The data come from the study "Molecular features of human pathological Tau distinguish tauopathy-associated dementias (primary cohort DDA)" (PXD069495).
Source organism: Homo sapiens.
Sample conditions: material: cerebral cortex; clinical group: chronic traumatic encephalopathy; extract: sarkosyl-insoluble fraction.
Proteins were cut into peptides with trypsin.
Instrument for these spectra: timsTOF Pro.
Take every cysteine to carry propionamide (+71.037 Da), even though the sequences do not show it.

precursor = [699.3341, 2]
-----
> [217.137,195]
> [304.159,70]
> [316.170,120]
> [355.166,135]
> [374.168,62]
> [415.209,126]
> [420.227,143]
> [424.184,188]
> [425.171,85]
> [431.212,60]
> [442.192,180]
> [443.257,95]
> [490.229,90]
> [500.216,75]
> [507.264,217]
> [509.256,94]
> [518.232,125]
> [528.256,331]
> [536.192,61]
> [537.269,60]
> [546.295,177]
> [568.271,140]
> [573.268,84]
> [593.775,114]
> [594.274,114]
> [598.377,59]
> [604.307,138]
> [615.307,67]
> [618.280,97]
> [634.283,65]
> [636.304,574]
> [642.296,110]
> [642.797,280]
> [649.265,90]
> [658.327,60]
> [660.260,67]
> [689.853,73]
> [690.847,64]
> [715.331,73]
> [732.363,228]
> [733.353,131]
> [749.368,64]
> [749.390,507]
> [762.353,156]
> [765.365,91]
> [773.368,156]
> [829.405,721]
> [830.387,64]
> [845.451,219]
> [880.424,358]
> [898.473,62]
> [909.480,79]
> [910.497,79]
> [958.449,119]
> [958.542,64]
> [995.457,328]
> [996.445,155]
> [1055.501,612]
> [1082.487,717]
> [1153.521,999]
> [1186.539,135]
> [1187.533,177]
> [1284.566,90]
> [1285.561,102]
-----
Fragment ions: 420.227 is y3 +CVK, 507.264 is y4 +S, 636.304 is y5 +E, 749.390 is y6 +I, 880.424 is y7 +M, 995.457 is y8 +D, 1082.487 is y9 +S, 1153.521 is y10 +A, 1284.566 is y11 +M, 642.797 is y11++, 316.170 is b3 +LMA, 518.232 is b5 +SD, 649.265 is b6 +M, 762.353 is b7 +I, 490.229 is y4-NH3, 618.280 is y5-H2O, 732.363 is y6-NH3, 568.271 is y10-H2O++, 634.283 is y11-NH3++, 500.216 is b5-H2O, 217.137 is a2, 1285.561 is y11 isotope
Assignment: LMASDMIESCVK
Certainty: confident, 99%
Competing matches: n/a
Modified residues: only the fixed ones
Matched intensity: 50%
Backbone bonds with an ion: 9 of 11
Source protein: Calcium-dependent secretion activator 1 (CADPS, Q9ULU8)
Position in protein: 1098-1109
Species: Homo sapiens
Measured neutral mass: 1396.654 Da
Order taken from the database: C10-K12
Further peaks fit a co-eluting peptide: LPMPEPGELEER, charge 2, m/z 698.84; its peaks: 304.159 is y2, 829.405 is y7, 958.449 is y8, 1055.501 is y9, 1186.539 is y10